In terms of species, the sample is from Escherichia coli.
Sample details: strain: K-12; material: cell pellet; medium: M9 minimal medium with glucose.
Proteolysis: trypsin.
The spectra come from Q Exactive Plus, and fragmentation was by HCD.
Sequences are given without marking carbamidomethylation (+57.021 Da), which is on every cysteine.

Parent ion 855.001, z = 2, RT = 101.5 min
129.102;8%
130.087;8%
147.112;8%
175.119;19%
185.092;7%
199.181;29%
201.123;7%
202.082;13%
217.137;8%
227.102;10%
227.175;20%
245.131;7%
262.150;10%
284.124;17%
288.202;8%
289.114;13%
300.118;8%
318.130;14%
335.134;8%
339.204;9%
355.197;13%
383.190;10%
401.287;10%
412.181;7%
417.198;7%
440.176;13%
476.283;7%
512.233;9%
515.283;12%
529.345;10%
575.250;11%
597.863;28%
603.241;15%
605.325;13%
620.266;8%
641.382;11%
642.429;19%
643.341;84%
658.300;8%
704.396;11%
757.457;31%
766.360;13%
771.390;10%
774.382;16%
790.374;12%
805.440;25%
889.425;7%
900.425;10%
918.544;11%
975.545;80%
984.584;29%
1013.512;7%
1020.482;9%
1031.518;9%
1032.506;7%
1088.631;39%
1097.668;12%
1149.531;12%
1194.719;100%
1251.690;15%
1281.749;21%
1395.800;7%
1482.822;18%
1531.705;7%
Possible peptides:
- LLSNSPLQVDIQLLR - confident
PTMs: none; Formula: C76H133N21O23; Monoisotopic mass: 1707.9883 Da; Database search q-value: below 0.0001; Taxon: Escherichia coli; Neutral mass: 1707.987 Da; Order not fixed by the main ion series: Q8-V9
Peak assignments:
y1 +R	175.119
y2 +L	288.202
y3 +L	401.287
y4 +Q	529.345
y5 +I	642.429
y6 +D	757.457
y8 +QV	984.584
y9 +L	1097.668
y10 +P	1194.719
y10(2+)	597.863
y11 +S	1281.749
y11(2+)	641.382
y12 +N	1395.800
y13 +S	1482.822
b2 +LL	227.175
b5 +SNS	515.283
a2	199.181
int(SNS)	289.114
int(PLQ)	339.204
Likely interfering peptide: GDIGNYLGLTVETISR, 2+, precursor 854.45. Ions: y2 262.150, y4 476.283, y5 605.325, b6 620.266, y6 704.396, b8 790.374, y7 805.440, y9 975.545, y10 1088.631, y11 1251.690